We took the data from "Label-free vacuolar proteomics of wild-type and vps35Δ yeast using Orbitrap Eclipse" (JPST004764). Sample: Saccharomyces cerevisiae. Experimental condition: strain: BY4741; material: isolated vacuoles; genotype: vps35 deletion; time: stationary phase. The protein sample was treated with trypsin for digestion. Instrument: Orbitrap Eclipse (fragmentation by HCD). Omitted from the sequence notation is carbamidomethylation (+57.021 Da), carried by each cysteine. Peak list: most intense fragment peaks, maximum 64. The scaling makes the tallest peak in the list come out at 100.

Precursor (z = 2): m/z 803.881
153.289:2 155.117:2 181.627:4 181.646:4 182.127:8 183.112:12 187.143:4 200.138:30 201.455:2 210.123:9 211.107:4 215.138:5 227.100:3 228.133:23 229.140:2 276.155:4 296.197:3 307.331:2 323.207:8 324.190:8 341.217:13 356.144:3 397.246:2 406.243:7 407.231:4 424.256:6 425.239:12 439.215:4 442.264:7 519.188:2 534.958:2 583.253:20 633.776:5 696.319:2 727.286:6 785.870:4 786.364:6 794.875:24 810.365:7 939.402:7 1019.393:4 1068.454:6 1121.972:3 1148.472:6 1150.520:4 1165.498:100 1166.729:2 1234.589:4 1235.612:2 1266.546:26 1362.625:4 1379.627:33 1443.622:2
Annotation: y2 = 276.155 | y3 = 439.215 | y5 = 696.319 | y6 = 810.365 | y7 = 939.402 | y8 = 1068.454 | y9 = 1165.498 | y9++ = 583.253 | y10 = 1266.546 | y10++ = 633.776 | y11 = 1379.627 | b2 = 228.133 | b3 = 341.217 | b4 = 442.264 | y9-NH3 = 1148.472 | b2-H2O = 210.123 | b2-NH3 = 211.107 | b3-H2O = 323.207 | b3-NH3 = 324.190 | b4-H2O = 424.256 | b4-NH3 = 425.239 | b12-NH3 = 1443.622 | a2 = 200.138 | precursor-H2O++ = 794.875 | int LT-CO = 187.143 | int LT = 215.138 | int PE = 227.100 | int PEE = 356.144 | int PEENQE = 727.286
Proposed peptide: QVLTPEENQEYEK [99%]
Mods: none
Calculated monoisotopic mass: 1605.7522 Da
Share of listed intensity explained: 81%
Backbone bonds with an ion: 9 of 12
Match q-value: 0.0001
Protein: SAGA complex/transcription factor TFIID complex subunit TAF12 (TAF12, Q03761)
Organism: Saccharomyces cerevisiae
Order taken from the database: Q1-V2, Q9-E10, E12-K13